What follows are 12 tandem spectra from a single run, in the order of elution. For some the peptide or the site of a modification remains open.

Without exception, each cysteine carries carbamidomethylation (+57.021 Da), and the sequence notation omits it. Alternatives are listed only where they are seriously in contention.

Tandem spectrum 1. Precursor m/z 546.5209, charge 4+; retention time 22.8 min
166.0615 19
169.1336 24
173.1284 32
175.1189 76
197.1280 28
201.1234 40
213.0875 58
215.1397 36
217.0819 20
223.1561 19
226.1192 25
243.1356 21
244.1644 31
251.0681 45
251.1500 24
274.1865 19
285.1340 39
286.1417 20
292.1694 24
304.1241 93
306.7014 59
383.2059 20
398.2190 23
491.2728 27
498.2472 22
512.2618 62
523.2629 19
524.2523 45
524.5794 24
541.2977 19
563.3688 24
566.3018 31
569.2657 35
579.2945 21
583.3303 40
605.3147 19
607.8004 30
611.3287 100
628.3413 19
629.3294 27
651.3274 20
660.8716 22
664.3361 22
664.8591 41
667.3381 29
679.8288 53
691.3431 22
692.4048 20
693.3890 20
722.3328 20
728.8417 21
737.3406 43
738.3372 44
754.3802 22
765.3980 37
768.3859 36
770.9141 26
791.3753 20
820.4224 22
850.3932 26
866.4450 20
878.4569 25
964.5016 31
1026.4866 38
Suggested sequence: FHIGGVPDGSGYQTHSGLSHK at M+2 - 0.99
Ions assigned: {"b2": 285.13, "y7++": 383.21, "b3": 398.22, "b5": 512.26, "y15+++": 524.25, "y10++": 579.29, "y11++": 607.80, "b6": 611.33, "y6": 628.34, "y12++": 651.33, "y13++": 679.83, "y14++": 737.34, "y7": 765.40, "y8": 866.45}

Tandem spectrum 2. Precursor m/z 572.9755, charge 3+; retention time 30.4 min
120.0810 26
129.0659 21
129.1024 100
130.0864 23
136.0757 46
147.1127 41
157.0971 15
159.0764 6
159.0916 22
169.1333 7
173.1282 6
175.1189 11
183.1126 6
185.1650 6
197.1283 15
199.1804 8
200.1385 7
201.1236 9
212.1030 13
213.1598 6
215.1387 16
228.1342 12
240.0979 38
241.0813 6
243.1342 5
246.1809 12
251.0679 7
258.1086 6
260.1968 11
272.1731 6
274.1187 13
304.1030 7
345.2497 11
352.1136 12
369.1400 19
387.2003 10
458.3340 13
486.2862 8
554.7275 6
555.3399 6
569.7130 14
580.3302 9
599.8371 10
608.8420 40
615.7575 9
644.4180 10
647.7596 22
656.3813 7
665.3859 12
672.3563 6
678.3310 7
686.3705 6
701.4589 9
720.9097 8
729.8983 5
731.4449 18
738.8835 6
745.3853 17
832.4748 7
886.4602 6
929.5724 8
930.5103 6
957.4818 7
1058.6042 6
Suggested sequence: EQELGTEDLKEIAIK at M+1 - 0.99
Ions assigned: {"y1-H2O": 129.10, "y1-NH3": 130.09, "y1": 147.11, "b2-H2O": 240.10, "b2-NH3": 241.08, "b2": 258.11, "y2": 260.20, "b3-H2O": 369.14, "y10++": 580.33, "y11-H2O++": 599.84, "y11++": 608.84, "y12-H2O++": 656.38, "y12++": 665.39, "y6": 701.46, "y13-H2O++": 720.91, "y13++": 729.90, "y8": 929.57, "y9": 1058.60}

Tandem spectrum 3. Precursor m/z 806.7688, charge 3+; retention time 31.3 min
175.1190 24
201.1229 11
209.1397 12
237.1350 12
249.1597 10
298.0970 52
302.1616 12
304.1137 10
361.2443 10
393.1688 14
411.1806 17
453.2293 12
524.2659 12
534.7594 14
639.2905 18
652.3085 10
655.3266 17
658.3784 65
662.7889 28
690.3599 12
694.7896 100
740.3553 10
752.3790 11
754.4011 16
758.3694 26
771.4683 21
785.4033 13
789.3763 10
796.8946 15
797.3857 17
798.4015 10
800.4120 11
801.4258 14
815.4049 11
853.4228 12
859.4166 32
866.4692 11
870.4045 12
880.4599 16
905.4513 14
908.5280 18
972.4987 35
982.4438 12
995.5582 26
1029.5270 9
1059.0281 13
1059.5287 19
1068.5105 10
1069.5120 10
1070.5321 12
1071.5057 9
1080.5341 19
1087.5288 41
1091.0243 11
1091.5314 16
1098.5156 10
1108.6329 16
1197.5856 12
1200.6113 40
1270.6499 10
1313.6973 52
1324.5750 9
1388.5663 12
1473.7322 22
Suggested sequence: GVGPDKDHVYLQLSHLPAETLK at M+1 - 0.90
Ions assigned: {"y4-NH3++": 237.14, "y3": 361.24, "b9++": 453.23, "b10++": 534.76, "b12++": 655.33, "y6": 658.38, "y20+++": 754.40, "y7": 771.47, "b15-NH3++": 815.40, "y15-NH3++": 866.47, "b16++": 880.46, "b9": 905.45, "y8": 908.53, "y9": 995.56, "b10": 1068.51, "b10 isotope": 1069.51, "b20-H2O++": 1070.53, "y10": 1108.63}

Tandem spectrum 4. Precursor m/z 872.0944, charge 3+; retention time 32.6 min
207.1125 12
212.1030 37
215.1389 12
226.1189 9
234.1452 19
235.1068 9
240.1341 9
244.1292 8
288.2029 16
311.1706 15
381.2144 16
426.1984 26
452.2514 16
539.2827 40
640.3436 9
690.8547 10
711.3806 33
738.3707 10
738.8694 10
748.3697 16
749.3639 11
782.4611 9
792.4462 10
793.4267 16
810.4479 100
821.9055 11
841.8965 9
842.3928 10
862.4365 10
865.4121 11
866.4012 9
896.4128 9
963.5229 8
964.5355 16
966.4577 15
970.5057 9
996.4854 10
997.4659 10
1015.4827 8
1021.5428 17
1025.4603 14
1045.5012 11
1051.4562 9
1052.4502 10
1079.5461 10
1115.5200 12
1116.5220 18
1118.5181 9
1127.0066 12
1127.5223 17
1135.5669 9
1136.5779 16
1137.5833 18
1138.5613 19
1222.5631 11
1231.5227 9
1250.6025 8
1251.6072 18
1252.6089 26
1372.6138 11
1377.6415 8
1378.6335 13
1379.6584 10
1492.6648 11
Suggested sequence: YRGENLYELPPHVYAISDSAYR at M+1 - 0.45; else something unlisted - 0.55
Ions assigned: {"y13++": 738.37, "y13++ isotope": 738.87, "y8-NH3": 865.41, "b7": 896.41, "b8": 1025.46, "y9": 1045.50, "y10-NH3": 1127.52, "b9": 1138.56}

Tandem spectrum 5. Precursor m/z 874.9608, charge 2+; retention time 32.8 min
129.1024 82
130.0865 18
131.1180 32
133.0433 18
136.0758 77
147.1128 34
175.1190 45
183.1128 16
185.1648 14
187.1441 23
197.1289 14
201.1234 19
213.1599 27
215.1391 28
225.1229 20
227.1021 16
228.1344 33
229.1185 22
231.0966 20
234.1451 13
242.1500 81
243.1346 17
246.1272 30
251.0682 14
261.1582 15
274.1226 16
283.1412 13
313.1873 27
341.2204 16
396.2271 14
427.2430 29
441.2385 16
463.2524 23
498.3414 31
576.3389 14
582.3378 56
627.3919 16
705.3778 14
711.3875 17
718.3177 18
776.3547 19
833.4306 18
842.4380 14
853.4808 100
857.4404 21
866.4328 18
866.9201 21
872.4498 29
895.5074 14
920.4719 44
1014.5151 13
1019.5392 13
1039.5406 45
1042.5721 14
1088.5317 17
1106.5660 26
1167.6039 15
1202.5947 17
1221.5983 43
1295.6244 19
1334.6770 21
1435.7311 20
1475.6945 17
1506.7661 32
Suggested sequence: LQATLDSVSQELTNTK at M+1 - 0.99
Ions assigned: {"y1-H2O": 129.10, "y1-NH3": 130.09, "y1": 147.11, "b2-NH3": 225.12, "b2": 242.15, "b3": 313.19, "b4-H2O": 396.23, "y4": 463.25, "y5": 576.34, "y6": 705.38, "y7": 833.43, "y8": 920.47, "y9": 1019.54, "y10": 1106.57, "y11": 1221.60, "y12": 1334.68, "y13": 1435.73, "y14": 1506.77}

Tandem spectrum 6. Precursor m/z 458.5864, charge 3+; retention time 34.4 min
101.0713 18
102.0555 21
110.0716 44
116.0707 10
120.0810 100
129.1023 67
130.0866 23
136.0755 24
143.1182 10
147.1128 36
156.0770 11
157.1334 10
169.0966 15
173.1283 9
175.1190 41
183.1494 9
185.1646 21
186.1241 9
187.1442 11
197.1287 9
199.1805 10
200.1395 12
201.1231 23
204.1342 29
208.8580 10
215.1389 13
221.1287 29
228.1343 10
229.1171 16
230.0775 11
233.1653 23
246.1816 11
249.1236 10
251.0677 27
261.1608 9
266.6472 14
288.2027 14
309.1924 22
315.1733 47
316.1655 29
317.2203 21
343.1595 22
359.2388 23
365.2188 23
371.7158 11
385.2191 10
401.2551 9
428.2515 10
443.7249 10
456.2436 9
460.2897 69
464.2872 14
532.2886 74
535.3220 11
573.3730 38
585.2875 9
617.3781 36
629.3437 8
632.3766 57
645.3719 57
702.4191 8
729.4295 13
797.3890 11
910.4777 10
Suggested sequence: IDNLESQLTALR at M+1 - 0.99
Ions assigned: {"imm(Q)": 101.07, "imm(E)": 102.06, "y1": 175.12, "a2": 201.12, "b2": 229.12, "y2": 288.20, "b3": 343.16, "y3": 359.24, "a4": 428.25, "b4": 456.24, "y4": 460.29, "y5": 573.37, "b5": 585.29}

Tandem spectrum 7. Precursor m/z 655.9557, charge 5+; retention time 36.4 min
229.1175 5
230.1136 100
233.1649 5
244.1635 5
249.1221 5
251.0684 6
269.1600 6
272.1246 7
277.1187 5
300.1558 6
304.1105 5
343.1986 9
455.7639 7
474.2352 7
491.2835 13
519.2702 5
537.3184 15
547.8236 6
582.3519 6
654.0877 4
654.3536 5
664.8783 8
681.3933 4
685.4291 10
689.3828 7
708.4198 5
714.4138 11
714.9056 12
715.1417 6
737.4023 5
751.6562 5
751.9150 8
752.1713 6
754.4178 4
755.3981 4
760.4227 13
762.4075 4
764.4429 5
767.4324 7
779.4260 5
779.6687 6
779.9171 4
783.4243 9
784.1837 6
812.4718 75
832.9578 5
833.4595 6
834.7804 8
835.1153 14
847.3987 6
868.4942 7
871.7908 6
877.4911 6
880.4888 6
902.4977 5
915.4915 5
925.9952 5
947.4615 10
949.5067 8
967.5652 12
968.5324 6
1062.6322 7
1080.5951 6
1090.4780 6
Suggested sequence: AAEFLLQHNQGENAKPVVSFIAGVTAPPGRR at M+1 - 0.80; else something unlisted - 0.20
Ions assigned: {"b3": 272.12, "y9++": 455.76, "y10++": 491.28, "y11++": 547.82, "y5": 582.35, "y13++": 664.88, "y20+++": 689.38, "y14++": 714.41, "y7-NH3": 737.40, "y7": 754.42, "b7-H2O": 755.40, "y16++": 812.47, "y24+++": 834.78, "y24+++ isotope": 835.12}

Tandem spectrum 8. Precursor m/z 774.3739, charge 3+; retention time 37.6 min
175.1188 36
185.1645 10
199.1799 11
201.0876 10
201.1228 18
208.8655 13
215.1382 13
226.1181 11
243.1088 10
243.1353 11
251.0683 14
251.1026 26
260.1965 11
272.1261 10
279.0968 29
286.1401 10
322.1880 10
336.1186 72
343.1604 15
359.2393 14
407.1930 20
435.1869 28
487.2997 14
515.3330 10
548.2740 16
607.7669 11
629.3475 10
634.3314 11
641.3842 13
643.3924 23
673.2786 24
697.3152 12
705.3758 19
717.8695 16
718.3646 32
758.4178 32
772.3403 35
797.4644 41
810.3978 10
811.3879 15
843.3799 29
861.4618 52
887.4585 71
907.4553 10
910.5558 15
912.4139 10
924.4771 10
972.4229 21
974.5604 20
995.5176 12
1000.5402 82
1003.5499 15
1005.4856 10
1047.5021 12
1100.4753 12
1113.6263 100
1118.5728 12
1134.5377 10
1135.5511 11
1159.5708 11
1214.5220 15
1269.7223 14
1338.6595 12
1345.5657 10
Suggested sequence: HVECFVAEQNMIGVAM[Oxidation]GLAAR at M+2 - 0.99
Ions assigned: {"y1": 175.12, "y5": 487.30, "b10++": 607.77, "y6": 634.33, "b5": 673.28, "y7": 705.38, "b6": 772.34, "y9-CH4SO": 797.46, "b7": 843.38, "y9": 861.46, "b8": 972.42, "y10": 974.56, "b9": 1100.48, "b10": 1214.52, "b11": 1345.57}

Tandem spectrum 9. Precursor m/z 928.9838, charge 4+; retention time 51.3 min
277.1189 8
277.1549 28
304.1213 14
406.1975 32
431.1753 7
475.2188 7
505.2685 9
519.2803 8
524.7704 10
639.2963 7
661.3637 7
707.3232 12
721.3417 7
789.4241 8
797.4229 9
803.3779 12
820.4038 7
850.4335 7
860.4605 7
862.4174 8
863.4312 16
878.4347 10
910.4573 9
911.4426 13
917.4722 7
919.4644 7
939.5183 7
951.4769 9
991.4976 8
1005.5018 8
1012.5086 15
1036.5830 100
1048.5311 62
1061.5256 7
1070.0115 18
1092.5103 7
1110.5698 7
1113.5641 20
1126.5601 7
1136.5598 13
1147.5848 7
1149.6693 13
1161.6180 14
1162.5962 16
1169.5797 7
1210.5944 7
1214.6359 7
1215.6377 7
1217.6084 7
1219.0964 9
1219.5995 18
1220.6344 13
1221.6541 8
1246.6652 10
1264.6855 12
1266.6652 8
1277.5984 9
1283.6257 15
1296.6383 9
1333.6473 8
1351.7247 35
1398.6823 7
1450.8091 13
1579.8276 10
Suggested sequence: TILEKYDDNFDGKLDLEELANILPTEENFLAK at M+2 - 0.85; else something unlisted - 0.15
Ions assigned: {"y9++": 524.77, "y7": 850.43, "y8": 951.48, "b17++": 1005.50, "y9": 1048.53, "b18++": 1070.01, "b19++": 1126.56, "y10": 1161.62, "b21-NH3++": 1210.59, "b21++": 1219.10, "b21++ isotope": 1219.60}

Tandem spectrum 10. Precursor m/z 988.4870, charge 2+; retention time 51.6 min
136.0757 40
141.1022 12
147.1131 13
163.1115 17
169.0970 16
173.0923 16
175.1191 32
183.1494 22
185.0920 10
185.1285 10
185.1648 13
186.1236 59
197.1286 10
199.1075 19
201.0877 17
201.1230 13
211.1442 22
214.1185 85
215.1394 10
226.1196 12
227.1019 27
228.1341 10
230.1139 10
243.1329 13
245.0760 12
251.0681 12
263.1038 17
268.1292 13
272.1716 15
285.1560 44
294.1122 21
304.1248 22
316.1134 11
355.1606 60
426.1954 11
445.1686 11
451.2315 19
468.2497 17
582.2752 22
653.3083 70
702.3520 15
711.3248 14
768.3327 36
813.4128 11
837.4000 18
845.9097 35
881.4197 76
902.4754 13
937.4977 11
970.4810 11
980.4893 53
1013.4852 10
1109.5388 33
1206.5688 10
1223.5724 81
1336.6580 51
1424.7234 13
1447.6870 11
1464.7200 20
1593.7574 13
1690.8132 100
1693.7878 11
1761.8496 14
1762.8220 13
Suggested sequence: NVAPEQLNEVLDAMFER at M+1 - 0.99
Ions assigned: {"internal-AP-CO": 141.10, "internal-AP": 169.10, "y1": 175.12, "a2": 186.12, "internal-PE-CO": 199.11, "b2": 214.12, "internal-PE": 227.10, "internal-LN": 228.13, "b3-NH3": 268.13, "b3": 285.16, "internal-PEQ": 355.16, "internal-APEQ": 426.20, "y3": 451.23, "y4": 582.28, "y5": 653.31, "y6": 768.33, "y14-NH3++": 837.40, "y14++": 845.91, "y7": 881.42, "y8": 980.49, "y9": 1109.54, "y10": 1223.57, "y11": 1336.66, "y12-NH3": 1447.69, "y12": 1464.72, "y13": 1593.76, "y14": 1690.81, "y15": 1761.85}

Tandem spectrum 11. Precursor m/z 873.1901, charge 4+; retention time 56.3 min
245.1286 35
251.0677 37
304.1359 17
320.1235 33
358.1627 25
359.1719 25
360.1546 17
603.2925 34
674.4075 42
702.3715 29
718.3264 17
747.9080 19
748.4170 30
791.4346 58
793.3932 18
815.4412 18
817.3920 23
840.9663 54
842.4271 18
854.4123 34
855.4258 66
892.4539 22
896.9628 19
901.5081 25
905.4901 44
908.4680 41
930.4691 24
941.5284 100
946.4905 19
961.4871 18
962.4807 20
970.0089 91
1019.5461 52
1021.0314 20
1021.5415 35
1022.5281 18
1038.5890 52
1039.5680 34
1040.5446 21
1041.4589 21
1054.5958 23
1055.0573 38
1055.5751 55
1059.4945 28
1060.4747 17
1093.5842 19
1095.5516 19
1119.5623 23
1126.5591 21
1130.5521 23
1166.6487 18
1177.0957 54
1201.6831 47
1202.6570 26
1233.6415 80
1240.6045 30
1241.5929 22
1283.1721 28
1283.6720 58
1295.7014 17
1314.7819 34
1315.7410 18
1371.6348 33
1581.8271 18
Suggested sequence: GFDPFMNLVLDEAVEEVSAQEKHNIGMVVIR at M+3 - 0.70; else GFDPFMN[Deamidated]LVLDEAVEEVSAQEKHNIGMVVIR at M+2 - 0.30
The 1 Da shift has two readings: isotope or deamidation.
Ions assigned (first sequence): {"b3": 320.12, "internal-LDE": 358.16, "internal-FDP": 360.15, "internal-PFMNL": 603.29, "y6": 674.41, "y13++": 747.91, "y14++": 791.43, "y15++": 840.97, "y16-NH3++": 896.96, "y16++": 905.49, "y17-NH3++": 961.49, "y17++": 970.01, "y18++": 1019.55, "y9-NH3": 1021.54, "y9": 1038.59, "y19++": 1055.06, "y20++": 1119.56, "y21++": 1177.10, "y22++": 1233.64, "y23++": 1283.17, "y23++ isotope": 1283.67, "y11": 1295.70, "y14": 1581.83}

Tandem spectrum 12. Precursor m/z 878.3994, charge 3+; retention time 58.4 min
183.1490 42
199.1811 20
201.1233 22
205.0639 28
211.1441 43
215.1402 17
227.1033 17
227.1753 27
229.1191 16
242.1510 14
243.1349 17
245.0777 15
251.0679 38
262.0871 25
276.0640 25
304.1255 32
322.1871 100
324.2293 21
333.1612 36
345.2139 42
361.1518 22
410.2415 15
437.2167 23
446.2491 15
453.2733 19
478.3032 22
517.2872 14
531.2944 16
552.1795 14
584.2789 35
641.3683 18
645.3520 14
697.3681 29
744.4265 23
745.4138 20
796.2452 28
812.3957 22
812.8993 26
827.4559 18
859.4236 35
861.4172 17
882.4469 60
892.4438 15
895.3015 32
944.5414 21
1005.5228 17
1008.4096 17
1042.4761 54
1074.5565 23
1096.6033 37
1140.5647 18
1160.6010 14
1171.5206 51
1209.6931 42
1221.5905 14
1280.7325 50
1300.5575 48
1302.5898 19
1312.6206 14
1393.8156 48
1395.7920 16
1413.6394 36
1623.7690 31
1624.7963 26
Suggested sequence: DCFEDEVIPLLEECGQIFDFR at M+2 - 0.99
Ions assigned: {"b2": 276.06, "y2": 322.19, "internal-IPL": 324.23, "y3": 437.22, "internal-PLLE": 453.27, "b4": 552.18, "y4": 584.28, "y5": 697.37, "b6": 796.25, "y13++": 812.40, "y13++ isotope": 812.90, "y7": 882.45, "b7": 895.30, "b8": 1008.41, "y8": 1042.48, "y9": 1171.52, "y10": 1300.56, "y11": 1413.64, "y13": 1623.77}

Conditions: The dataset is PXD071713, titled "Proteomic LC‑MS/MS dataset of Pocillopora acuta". The sample originates from Pocillopora acuta. Conditions of this sample: material: whole larvae (pool of 10); time: planula larva. The protein sample was treated with trypsin for digestion. Fragmentation by HCD; spectra measured on Q Exactive HF.